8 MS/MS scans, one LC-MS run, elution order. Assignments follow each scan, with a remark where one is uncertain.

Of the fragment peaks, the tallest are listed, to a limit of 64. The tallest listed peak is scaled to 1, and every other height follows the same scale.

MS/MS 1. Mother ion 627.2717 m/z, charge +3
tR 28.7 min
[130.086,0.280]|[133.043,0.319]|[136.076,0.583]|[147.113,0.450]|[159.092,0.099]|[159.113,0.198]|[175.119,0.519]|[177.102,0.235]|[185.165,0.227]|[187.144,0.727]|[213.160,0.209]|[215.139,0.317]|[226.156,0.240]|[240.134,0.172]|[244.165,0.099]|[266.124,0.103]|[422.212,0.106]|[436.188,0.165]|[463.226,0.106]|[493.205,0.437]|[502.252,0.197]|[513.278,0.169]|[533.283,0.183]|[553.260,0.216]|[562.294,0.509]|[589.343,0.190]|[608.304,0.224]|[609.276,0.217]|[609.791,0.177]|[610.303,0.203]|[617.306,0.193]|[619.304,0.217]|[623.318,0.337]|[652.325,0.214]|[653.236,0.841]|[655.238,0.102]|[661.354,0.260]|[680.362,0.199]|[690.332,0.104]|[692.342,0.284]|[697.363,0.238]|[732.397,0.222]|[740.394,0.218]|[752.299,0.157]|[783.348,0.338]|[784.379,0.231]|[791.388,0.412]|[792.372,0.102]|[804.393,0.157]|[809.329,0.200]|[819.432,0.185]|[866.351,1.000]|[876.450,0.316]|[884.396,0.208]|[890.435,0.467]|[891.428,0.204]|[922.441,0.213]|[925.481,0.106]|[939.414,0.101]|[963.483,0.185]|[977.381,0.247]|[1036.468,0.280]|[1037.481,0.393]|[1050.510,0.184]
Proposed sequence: KPFSYC(cam)TQGGVC(cam)GC(cam)EK selected as M+2 - 0.98
Mods: carbamidomethylation on C6, carbamidomethylation on C12 and carbamidomethylation on C14
Chemical formula: C78H120N22O26S3
What each peak is:
y1 +K: 147.113
y3 +C(cam)E: 436.188
y4 +G: 493.205
y5 +C(cam): 653.236
y6 +V: 752.299
y7 +G: 809.329
y8 +G: 866.351
b2 +KP: 226.156
b5 +FSY: 623.318
b6 +C(cam): 783.348
b7 +T: 884.396
y1-17: 130.086
y9-17: 977.381
immonium C(cam): 133.043
immonium Y: 136.076

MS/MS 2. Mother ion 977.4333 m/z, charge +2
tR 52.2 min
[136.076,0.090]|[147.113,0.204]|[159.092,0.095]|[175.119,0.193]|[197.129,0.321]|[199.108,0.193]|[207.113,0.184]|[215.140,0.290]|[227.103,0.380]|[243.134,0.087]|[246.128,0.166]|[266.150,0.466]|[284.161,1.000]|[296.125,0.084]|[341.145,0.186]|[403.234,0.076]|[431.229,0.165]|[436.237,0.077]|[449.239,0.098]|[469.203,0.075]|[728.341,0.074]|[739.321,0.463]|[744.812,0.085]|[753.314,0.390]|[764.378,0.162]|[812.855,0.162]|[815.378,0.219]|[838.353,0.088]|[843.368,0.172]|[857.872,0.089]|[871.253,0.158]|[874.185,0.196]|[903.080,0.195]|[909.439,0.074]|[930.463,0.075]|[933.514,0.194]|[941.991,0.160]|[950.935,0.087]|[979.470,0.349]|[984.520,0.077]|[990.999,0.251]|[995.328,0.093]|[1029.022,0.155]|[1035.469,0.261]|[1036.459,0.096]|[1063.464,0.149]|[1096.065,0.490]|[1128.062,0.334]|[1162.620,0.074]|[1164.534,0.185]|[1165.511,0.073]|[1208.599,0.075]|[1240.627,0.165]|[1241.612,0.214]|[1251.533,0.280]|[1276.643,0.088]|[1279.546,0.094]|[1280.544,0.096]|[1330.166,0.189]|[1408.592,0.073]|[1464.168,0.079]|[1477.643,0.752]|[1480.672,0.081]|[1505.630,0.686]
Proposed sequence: ITSFPES(fo)EGYSYETSTK - 0.50 or ITSFPESEGYS(fo)YETSTK - 0.25
What each peak is, assuming the first:
y1 +K: 147.113
y4 +TST: 436.237
y6 +YE: 728.341
y7 +S: 815.378
y9 +GY: 1035.469
y11 +S(fo)E: 1279.546
y12 +E: 1408.592
y13 +P: 1505.630
y13(2+): 753.314
b2 +IT: 215.140
b4 +SF: 449.239
y13-17(2+): 744.812
b2-18: 197.129
b3-18: 284.161
b4-18: 431.229
immonium Y: 136.076
y11 iso1: 1280.544

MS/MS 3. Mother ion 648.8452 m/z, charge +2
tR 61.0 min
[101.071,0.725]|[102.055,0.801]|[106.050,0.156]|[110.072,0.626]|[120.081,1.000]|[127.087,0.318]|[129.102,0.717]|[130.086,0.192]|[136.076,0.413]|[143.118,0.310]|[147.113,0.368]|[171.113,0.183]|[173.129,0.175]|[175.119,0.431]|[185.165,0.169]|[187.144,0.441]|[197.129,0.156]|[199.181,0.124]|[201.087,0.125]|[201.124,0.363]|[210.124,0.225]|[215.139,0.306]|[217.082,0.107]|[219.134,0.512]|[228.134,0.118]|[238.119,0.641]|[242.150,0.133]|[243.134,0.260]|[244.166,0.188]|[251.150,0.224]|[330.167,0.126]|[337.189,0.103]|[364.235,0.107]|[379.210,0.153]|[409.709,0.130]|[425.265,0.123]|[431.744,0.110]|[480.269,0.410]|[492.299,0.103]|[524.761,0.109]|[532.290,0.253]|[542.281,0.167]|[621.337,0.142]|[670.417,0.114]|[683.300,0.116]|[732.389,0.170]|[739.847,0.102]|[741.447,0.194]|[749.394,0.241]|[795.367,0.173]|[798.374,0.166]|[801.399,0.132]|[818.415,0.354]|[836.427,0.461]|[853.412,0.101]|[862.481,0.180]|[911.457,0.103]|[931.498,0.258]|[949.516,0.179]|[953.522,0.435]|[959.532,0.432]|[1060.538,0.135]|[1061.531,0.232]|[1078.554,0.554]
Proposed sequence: QLHLEGASLELS - 0.50 or QLHIEGASLELS - 0.50
What each peak is, assuming the first:
y1 +S: 106.050
y2 +L: 219.134
b2 +QL: 242.150
b3 +H: 379.210
b4 +L: 492.299
b5 +E: 621.337
b7 +GA: 749.394
b8 +S: 836.427
b9 +L: 949.516
b10 +E: 1078.554
y2-18: 201.124
y3-18: 330.167
b8-18: 818.415
b8-18(2+): 409.709
b9-18: 931.498
b10-18: 1060.538
b10-17: 1061.531
a1: 101.071
internal LHL: 364.235
immonium E: 102.055
immonium H: 110.072

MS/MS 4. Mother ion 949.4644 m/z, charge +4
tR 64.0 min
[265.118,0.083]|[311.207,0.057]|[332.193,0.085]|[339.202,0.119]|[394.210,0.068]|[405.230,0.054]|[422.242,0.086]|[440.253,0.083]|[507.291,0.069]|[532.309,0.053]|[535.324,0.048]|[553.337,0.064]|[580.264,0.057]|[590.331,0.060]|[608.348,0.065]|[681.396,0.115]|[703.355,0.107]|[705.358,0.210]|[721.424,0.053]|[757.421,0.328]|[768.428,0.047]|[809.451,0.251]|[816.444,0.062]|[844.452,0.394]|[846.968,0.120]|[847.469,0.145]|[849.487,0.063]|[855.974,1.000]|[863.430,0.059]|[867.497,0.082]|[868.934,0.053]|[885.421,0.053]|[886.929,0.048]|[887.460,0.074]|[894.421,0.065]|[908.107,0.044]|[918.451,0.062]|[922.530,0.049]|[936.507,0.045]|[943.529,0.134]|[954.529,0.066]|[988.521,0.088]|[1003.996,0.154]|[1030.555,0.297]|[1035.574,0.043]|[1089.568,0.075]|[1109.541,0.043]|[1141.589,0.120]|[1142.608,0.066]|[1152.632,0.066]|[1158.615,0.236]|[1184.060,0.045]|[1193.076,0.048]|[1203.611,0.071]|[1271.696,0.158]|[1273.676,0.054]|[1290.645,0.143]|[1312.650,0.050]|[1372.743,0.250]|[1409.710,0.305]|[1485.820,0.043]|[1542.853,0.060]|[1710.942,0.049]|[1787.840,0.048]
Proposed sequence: EYTDLEVSHKSEIANAPDGAGSLPC(cam)TELPHDLSLK selected as M+1 - 0.60
What each peak is:
y7: 809.451
y7(2+): 405.230
y8 +L: 922.530
y10 +TE: 1152.632
y11 +C(cam): 1312.650
y12 +P: 1409.710
y12(2+): 705.358
y19(2+): 1003.996
b16: 1787.840
b16(2+): 894.421
b23(2+): 1193.076
b16-18(2+): 885.421
b23-18(2+): 1184.060
a2: 265.118

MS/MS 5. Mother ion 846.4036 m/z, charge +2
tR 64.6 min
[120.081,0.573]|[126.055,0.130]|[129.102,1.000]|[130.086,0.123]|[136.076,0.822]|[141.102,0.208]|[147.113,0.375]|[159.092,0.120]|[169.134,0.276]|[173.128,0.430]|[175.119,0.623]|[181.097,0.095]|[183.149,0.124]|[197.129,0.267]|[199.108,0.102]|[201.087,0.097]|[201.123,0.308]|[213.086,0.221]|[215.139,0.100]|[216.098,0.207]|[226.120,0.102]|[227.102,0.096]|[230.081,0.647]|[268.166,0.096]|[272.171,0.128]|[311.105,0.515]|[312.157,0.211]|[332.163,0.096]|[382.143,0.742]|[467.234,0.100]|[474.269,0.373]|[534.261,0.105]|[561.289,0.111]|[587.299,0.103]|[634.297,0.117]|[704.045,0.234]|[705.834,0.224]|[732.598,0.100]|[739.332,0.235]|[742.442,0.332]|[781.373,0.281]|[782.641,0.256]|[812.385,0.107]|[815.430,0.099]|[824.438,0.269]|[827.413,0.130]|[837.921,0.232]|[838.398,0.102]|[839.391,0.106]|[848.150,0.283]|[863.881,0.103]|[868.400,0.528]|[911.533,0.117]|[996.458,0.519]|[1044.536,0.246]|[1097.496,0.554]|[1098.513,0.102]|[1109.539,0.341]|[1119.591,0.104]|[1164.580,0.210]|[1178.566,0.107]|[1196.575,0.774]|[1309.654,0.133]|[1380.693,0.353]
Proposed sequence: YM(ox)ALSLQSFC(cam)PTTR selected as M+1 - 0.99
Mods: oxidation on M2 and carbamidomethylation on C10
Chemical formula: C73H115N19O23S2
What each peak is:
y1 +R: 175.119
y4 +PTT: 474.269
y5 +C(cam): 634.297
y6 +F: 781.373
y7 +S: 868.400
y8 +Q: 996.458
y9 +L: 1109.539
y10 +S: 1196.575
y11 +L: 1309.654
y12 +A: 1380.693
b2 +YM(ox): 311.105
b3 +A: 382.143
y10-18: 1178.566
internal LS-28: 173.128
internal PT-18: 181.097
internal PT: 199.108
internal LS: 201.123
internal QS: 216.098
internal M(ox)AL: 332.163
immonium F: 120.081
immonium Y: 136.076

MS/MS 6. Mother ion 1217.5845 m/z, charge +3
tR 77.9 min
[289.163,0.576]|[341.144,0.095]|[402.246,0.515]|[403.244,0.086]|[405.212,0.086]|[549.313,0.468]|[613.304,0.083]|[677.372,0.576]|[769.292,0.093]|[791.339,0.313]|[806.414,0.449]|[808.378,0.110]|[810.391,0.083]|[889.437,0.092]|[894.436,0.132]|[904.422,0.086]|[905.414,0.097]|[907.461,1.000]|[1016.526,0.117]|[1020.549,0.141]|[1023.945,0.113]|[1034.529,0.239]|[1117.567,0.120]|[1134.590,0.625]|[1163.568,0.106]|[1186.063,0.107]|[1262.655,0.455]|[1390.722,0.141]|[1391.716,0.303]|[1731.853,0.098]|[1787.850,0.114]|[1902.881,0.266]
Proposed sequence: QIYQQM(ox)LLEGGVNQEDGPDQQQNLTEQFLNR selected as M+1 - 0.90 or QIYQQM(ox)LLEGGVN(deam)QEDGPDQQQNLTEQFLNR - 0.05
Mods: oxidation on M6
Chemical formula: C154H241N45O56S
What each peak is, assuming the first:
y2 +NR: 289.163
y3 +L: 402.246
y4 +F: 549.313
y5 +Q: 677.372
y6 +E: 806.414
y7 +T: 907.461
y8 +L: 1020.549
y9 +N: 1134.590
y10 +Q: 1262.655
y11 +Q: 1390.722
y15: 1787.850
y15(2+): 894.436
y16 +D: 1902.881
b3 +QIY: 405.212
b6 +QQM(ox): 808.378
b8 +LL: 1034.529
b9 +E: 1163.568
y7-18: 889.437
y9-17: 1117.567
b6-17: 791.339
b7-17: 904.422
b8-18: 1016.526
internal PDQ: 341.144
y11 iso1: 1391.716

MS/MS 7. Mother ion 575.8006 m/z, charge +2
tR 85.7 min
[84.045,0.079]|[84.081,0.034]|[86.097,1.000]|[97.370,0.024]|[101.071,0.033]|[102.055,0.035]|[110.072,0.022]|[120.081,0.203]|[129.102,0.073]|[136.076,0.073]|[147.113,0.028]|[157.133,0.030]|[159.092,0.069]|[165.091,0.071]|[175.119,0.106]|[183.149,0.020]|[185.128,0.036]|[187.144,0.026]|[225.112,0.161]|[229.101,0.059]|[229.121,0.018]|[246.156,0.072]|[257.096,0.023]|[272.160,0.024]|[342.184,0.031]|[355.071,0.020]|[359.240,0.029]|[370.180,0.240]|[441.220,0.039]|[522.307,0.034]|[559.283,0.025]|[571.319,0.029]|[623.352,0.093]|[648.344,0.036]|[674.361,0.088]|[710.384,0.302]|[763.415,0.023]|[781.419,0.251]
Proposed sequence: C(pyrocam)LLASTYLAR - 0.75
What each peak is:
y1 +R: 175.119
y2 +A: 246.156
y3 +L: 359.240
y4 +Y: 522.307
y5 +T: 623.352
y6 +S: 710.384
y7 +A: 781.419
b2 +C(pyrocam)L: 257.096
b3 +L: 370.180
b4 +A: 441.220
y7-18: 763.415
a2: 229.101
a3: 342.184
internal LA-28: 157.133
internal LA: 185.128
internal LAS: 272.160
immonium L/I: 86.097
immonium Y: 136.076

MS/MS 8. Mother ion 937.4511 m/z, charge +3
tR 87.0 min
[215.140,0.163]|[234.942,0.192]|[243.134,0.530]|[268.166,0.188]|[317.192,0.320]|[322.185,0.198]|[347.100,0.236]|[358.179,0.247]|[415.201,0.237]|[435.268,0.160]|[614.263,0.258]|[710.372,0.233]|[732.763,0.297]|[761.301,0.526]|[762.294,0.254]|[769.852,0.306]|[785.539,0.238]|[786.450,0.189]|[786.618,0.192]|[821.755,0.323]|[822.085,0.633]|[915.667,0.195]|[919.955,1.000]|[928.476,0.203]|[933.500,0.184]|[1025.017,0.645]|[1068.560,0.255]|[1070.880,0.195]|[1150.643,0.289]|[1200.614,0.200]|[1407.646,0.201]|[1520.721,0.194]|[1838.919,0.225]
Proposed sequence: C(cam)ADPGLM(ox)PLPDTATGLDWTHLVDAAR selected as M+1 - 0.60
What each peak is:
y3 +AAR: 317.192
y9: 1068.560
y17: 1838.919
y17(2+): 919.955
y19(2+) +PL: 1025.017
y23(3+): 821.755
b3 +C(cam)AD: 347.100
b6 +PGL: 614.263
b7 +M(ox): 761.301
y4-17: 415.201
internal PGL: 268.166
internal LM(ox)P: 358.179
y23(3+) iso1: 822.085

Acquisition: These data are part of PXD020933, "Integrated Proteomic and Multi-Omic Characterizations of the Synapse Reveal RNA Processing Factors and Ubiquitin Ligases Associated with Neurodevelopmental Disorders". Species in the dataset: Homo sapiens and Mus musculus. The proteins had been digested by trypsin. Note that the data were acquired on Q Exactive with HCD fragmentation.